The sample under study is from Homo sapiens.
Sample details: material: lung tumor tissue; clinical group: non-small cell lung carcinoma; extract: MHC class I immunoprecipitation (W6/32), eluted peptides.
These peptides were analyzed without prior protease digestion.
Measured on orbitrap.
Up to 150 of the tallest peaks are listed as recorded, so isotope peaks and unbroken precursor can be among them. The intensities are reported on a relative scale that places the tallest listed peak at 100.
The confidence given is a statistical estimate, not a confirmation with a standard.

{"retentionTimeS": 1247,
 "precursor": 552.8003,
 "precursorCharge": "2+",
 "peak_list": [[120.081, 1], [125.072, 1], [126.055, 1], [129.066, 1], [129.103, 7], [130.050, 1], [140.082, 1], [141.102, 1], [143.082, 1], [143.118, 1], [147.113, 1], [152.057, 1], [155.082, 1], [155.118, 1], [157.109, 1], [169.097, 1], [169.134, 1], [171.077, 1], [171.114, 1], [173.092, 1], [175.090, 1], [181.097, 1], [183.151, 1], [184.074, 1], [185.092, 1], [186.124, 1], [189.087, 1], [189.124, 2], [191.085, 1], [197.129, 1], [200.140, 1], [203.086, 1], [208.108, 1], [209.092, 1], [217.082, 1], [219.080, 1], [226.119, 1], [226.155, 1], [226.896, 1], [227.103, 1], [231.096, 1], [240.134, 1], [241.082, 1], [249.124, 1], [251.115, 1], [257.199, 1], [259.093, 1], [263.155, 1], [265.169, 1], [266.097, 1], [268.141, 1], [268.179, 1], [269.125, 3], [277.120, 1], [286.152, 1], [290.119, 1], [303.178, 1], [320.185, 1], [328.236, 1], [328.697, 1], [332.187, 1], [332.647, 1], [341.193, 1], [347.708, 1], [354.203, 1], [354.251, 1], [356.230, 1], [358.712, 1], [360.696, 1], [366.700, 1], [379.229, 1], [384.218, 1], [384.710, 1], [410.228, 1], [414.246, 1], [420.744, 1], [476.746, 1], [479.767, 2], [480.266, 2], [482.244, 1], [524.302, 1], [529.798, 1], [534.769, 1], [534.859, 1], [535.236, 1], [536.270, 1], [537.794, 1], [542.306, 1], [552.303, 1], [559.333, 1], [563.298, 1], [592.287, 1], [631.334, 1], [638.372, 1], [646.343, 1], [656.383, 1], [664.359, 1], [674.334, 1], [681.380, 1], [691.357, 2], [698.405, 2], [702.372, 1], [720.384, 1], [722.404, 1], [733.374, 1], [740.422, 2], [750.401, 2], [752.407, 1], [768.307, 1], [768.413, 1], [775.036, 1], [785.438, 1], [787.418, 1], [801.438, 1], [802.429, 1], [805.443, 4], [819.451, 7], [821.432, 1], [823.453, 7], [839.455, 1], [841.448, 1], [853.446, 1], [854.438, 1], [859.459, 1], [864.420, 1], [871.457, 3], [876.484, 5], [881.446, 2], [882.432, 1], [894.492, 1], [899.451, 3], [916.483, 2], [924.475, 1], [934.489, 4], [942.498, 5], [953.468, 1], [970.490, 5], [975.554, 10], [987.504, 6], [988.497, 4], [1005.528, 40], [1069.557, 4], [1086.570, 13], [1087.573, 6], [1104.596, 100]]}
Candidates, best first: {"ERKQRSMAV": "99%"}
Formula: C44H81N17O14S
Mass error: -0.8 ppm
Cleavages seen: 7 of 8
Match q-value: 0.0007
Organism: Homo sapiens
Observed mass: 1103.586 Da
Residues whose order the peaks leave open: A8-V9
Fragment assignments:
ion	m/z
y2-H2O	171.114
y2	189.124
b2-H2O	268.141
b2-NH3	269.125
b2	286.152
b5-NH3 2+	341.193
b6-H2O 2+	384.218
b6-NH3 2+	384.710
y7 2+	410.228
b3	414.246
y8-NH3 2+	479.767
b4	542.306
y5	563.298
y6-NH3	674.334
b5-NH3	681.380
y6	691.357
b5	698.405
b6-NH3	768.413
b6	785.438
y7-H2O	801.438
y7-NH3	802.429
y7	819.451
b7-NH3	899.451
b7	916.483
b8-NH3	970.490
y8	975.554
p	1104.596